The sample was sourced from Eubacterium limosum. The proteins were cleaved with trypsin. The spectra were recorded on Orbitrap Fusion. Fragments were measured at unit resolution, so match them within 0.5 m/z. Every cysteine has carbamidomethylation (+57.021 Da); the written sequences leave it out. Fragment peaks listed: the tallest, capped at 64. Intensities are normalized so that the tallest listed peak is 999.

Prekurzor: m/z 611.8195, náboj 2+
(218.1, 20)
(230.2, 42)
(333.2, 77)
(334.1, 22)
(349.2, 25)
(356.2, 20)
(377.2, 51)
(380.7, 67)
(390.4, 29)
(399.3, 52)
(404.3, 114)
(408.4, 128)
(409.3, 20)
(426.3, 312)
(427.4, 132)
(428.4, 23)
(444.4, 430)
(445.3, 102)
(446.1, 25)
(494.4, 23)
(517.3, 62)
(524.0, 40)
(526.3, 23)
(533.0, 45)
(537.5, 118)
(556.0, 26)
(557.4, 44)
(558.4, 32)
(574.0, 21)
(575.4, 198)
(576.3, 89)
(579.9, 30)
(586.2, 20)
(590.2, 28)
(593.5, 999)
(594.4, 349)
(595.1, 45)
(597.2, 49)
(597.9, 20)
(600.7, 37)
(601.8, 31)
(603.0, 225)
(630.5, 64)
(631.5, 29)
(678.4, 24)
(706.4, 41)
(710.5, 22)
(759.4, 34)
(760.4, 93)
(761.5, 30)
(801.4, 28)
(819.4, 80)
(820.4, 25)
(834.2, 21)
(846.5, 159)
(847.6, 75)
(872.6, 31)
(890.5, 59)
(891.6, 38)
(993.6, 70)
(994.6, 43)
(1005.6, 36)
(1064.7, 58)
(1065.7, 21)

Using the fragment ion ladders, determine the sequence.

Precursor at m/z 611.8195 and 2+, hence neutral mass 1221.624 Da.

y series | from C-terminus | start H2O + H+ (19.018):
y2 218.1: +199.1 = tentatively A + K/Q, order unknown
y3 333.2: +115.1 = D
y4 404.3: +71.1 = A
y5 517.3: +113.0 = L/I
y6 630.5: +113.2 = L/I
y7 759.4: +128.9 = E
y8 846.5: +87.1 = S
y9 993.6: +147.1 = F
y10 1064.7: +71.1 = A
From the end of the y ladder to the whole peptide (MH+): 157.9 = tentatively A + S, or G + T, order unknown

b ladder, read from the N-terminal end, beginning with a proton (1.007):
b(n) 230.2: +229.2 = tentatively D + N, or K/Q + T, order unknown
b(n) 377.2: +147.0 = F
b(n) 593.5: +216.3 = tentatively D + T, or E + S, order unknown
b(n) 706.4: +112.9 = L/I
b(n) 819.4: +113.0 = L/I
b(n) 890.5: +71.1 = A
b(n) 1005.6: +115.1 = D
How far from the last b ion to MH+ minus water? 199.0 = tentatively A + K/Q, order unknown

So far the sequence reads [157.9]AFSELLAD[199.1], with masses in place of the unread parts. L = Leu or Ile.

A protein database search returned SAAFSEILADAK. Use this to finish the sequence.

The gap of 157.9 is SA, calculated 158.069.
The gap of 199.1 is AK, calculated 199.132.
Whole peptide: calculated 1221.624 Da, measured 1221.624.

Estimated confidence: 0.99
Explained peaks:
218.1 → y2
230.2 → b3
333.2 → y3
349.2 → a4
377.2 → b4
404.3 → y4
517.3 → y5
575.4 → b6-H2O
576.3 → b6-H2O iso1
593.5 → b6
594.4 → b6 iso1
603.0 → precursor-H2O++
630.5 → y6
631.5 → y6 iso1
706.4 → b7
759.4 → y7
801.4 → b8-H2O
819.4 → b8
820.4 → b8 iso1
846.5 → y8
847.6 → y8 iso1
890.5 → b9
891.6 → b9 iso1
993.6 → y9
994.6 → y9 iso1
1005.6 → b10
1064.7 → y10
1065.7 → y10 iso1